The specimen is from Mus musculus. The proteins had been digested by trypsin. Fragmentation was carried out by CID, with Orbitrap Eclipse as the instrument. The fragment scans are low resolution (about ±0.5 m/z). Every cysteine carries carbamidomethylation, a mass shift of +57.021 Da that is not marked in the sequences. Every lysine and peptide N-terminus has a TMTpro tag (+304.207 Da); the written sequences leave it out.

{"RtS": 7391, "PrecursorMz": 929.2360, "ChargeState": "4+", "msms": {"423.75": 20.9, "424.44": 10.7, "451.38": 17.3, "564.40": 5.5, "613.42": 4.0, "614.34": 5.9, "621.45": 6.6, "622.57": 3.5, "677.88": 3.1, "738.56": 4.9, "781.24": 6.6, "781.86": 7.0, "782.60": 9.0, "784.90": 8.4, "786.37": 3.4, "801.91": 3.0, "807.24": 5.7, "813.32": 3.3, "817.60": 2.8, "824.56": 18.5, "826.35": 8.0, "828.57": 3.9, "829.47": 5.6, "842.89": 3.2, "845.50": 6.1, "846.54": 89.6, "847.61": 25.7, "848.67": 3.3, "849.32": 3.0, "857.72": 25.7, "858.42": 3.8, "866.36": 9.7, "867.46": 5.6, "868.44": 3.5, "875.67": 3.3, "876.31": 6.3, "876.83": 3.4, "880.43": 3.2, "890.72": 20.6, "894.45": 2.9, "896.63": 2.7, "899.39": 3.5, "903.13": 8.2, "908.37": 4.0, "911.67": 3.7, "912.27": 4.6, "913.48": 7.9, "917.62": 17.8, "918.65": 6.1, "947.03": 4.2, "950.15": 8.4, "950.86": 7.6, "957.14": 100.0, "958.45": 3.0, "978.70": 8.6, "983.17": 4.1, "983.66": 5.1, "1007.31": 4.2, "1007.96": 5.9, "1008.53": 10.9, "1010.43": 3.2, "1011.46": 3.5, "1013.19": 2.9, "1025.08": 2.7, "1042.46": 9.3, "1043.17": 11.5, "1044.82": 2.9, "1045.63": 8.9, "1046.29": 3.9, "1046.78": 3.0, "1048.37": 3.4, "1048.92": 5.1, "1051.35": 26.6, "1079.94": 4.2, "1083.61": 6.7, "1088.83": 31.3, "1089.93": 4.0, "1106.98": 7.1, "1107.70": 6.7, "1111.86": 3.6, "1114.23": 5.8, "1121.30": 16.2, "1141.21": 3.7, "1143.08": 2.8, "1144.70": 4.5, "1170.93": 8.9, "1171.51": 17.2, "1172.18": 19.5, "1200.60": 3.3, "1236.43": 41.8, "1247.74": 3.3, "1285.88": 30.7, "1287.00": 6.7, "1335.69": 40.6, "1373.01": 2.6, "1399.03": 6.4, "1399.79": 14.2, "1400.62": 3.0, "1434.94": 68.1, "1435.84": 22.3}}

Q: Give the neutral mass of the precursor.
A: 3712.915 Da; that is (m/z − 1.00728) times 4.

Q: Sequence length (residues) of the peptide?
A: Peptide length = 28 residues.

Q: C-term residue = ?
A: K = lysine.

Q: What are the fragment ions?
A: 451.38 [y1 +K], 564.40 [y2 +I], 621.45 [y3 +G], 846.54 [y5 +PQ], 423.75 [y5(2+)], 917.62 [y6 +A], 1045.63 [y7 +Q], 1144.70 [y8 +V], 782.60 [b10(2+)], 950.15 [b13(2+) +STF], 978.70 [b14(2+) +G], 1042.46 [b16(2+) +GA], 1171.51 [b18(2+) +EE], 1236.43 [b19(2+) +E], 1285.88 [b20(2+) +V], 1434.94 [b23(2+) +VQA], 847.61 [y5 M+1], 918.65 [y6 M+1]

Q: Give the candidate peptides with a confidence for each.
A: FMEYPHFPPLSTFGGAEEEVVQAPQGIK
Certainty: 99%

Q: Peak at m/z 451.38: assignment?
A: m/z 451.38 = y1; the last residue (K), charge 1+.

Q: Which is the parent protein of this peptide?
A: LBH domain containing 1 (Lbhd1, A0A087WPA0), residues 162 to 189.

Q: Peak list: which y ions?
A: y1, y2, y3, y5, y6, y7 and y8.

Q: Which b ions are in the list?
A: b10, b13, b14, b16, b18, b19, b20 and b23.